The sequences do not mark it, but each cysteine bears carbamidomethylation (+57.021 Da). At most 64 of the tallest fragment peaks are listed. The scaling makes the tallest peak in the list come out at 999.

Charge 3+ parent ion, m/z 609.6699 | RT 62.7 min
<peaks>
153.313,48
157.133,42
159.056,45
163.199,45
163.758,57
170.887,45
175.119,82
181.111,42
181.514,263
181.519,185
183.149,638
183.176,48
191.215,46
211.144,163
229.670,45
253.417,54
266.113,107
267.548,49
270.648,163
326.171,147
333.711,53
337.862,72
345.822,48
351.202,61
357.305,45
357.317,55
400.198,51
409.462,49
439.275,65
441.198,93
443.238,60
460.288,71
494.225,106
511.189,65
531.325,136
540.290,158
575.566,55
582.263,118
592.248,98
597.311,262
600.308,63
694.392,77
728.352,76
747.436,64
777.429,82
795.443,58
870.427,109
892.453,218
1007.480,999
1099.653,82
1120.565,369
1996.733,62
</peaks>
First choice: KLVDIQFLAAMGPPGGGR
Assignment confidence: 90%
PTMs: none; Elemental formula: C82H135N23O22S; Error: +0.3 ppm; Bonds covered: 7 of 17; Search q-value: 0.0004; From protein: Uncharacterized protein (CHLRE_12g555950v5, A0A2K3D5V4); Protein positions: 2714-2731; Taxon: Chlamydomonas reinhardtii; Precursor neutral mass: 1825.988 Da; Order taken from the database: K1-L8, P14-G17
Peak assignments: 175.12 -> y1, 443.24 -> y5, 540.29 -> y6, 270.65 -> y6++, 597.31 -> y7, 728.35 -> y8, 400.20 -> y9++, 870.43 -> y10, 1099.65 -> b10

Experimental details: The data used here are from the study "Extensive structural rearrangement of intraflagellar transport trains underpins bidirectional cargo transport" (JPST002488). The sample was prepared from Chlamydomonas reinhardtii. Sample details: strain: CC-4422 (dhc1b-3, mt+); genotype: dhc1b-3 temperature-sensitive dynein-2 heavy chain mutant; material: cilia; treatment: 34 °C for 10 hours, in situ DSSO cross-linking; medium: Tris-acetate-phosphate (TAP); extract: DSSO cross-linked peptides, size exclusion chromatography fraction; fraction: SEC C4. Proteins were proteolysed with trypsin. Spectra were acquired on Orbitrap Eclipse.